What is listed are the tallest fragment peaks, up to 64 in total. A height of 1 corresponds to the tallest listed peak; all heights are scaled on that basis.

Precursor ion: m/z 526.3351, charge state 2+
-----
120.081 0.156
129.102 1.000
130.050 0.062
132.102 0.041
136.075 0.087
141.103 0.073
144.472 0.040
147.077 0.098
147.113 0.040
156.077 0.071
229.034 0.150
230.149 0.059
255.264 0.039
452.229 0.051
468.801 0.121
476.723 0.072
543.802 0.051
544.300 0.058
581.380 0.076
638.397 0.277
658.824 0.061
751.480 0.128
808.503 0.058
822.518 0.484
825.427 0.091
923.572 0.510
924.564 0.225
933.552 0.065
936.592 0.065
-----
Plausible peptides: {"KTALGPRVLP": "very high, 99%"}
Elemental formula: C48H86N14O12
Monoisotopic mass: 1050.6550 Da
Error: +0.6 ppm
Share of listed intensity explained: 40%
Backbone bonds with an ion: 6 of 9
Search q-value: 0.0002
Neutral mass: 1050.656 Da
Assignments: b2 230.149 | b9 2+ 468.801 | y5 581.380 | y6 638.397 | y7 751.480 | y8 822.518 | y9 923.572 | b9 936.592

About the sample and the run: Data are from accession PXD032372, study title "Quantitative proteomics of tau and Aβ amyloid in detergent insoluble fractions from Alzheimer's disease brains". Sample from Homo sapiens. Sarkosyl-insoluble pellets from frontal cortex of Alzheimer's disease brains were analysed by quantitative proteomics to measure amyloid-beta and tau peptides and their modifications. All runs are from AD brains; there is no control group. Conditions of this sample: material: frontal cortex; clinical group: Alzheimer's disease. Protease for the digest: Lys-N. Fragmentation was carried out by HCD, with Orbitrap Eclipse as the instrument.